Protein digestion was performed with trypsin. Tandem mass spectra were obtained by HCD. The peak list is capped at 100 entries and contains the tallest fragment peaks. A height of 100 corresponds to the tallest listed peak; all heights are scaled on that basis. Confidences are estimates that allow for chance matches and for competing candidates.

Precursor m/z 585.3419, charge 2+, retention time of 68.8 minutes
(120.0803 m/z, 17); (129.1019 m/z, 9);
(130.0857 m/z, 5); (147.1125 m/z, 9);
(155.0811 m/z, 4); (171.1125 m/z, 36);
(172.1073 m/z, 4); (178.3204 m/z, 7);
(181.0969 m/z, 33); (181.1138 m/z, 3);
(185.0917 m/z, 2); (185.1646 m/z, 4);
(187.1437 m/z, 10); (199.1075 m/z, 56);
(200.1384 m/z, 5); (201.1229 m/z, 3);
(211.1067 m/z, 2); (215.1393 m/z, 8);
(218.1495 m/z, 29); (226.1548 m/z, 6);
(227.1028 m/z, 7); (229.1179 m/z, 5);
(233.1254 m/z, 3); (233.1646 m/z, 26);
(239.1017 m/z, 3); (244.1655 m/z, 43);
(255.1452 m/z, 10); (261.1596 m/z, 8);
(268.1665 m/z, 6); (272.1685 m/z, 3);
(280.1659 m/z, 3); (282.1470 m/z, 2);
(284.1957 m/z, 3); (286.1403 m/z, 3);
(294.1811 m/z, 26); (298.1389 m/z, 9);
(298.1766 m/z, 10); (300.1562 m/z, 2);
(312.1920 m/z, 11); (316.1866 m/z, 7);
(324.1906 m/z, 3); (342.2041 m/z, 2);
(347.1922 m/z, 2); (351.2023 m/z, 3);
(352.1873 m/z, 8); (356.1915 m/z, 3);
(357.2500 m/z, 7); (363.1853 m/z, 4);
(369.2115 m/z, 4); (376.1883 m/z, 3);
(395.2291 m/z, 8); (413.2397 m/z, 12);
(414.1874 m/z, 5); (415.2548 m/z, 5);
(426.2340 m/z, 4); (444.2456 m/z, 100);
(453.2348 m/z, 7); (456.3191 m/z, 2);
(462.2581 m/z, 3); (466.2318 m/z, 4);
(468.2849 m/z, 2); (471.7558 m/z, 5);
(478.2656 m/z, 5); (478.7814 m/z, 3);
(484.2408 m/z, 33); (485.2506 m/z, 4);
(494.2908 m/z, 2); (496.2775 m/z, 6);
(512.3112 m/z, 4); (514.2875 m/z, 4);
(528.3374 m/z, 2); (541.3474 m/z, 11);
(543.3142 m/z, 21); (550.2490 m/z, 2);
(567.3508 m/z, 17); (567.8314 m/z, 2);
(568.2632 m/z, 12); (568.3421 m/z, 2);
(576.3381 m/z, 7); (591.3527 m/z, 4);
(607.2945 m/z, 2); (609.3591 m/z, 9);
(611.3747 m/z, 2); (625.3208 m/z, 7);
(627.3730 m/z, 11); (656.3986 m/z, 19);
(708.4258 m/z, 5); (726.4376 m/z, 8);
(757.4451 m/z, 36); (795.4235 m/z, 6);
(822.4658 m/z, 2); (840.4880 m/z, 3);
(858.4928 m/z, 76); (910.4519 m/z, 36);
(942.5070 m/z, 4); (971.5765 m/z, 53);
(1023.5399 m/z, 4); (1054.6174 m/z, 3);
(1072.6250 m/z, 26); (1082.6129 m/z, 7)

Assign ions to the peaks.
444.2456 -> y(4) | 858.4928 -> y(8) | 199.1075 -> b(2) | 971.5765 -> y(9) | 171.1125 -> a(2) | 757.4451 -> y(7) | 181.0969 -> b(2)-H2O | 218.1495 -> y(2) | 294.1811 -> b(3)-H2O | 1072.6250 -> y(10) | 543.3142 -> y(5) | 656.3986 -> y(6) | 413.2397 -> b(4) | 627.3730 -> b(6) | 312.1920 -> b(3) | 187.1437 -> int. TI-CO | 298.1766 -> int. TIT-H2O | 147.1125 -> y(1) | 609.3591 -> b(6)-H2O | 298.1389 -> int. PEA | 129.1019 -> y(1)-H2O | 395.2291 -> b(4)-H2O | 215.1393 -> int. TI | 726.4376 -> b(7) | 316.1866 -> int. TIT | 227.1028 -> int. PE | 576.3381 -> precursor-H2O^2 | 496.2775 -> b(5)-H2O | 415.2548 -> int. TTLV | 708.4258 -> b(7)-H2O | 130.0857 -> y(1)-NH3 | 200.1384 -> y(2)-H2O | 514.2875 -> b(5) | 426.2340 -> y(4)-H2O | 840.4880 -> y(8)-H2O | 201.1229 -> y(2)-NH3 | 1054.6174 -> y(10)-H2O | 284.1957 -> a(3) | 347.1922 -> y(3)

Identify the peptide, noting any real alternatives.
PTITTLVPEAK
Confidence: 0.99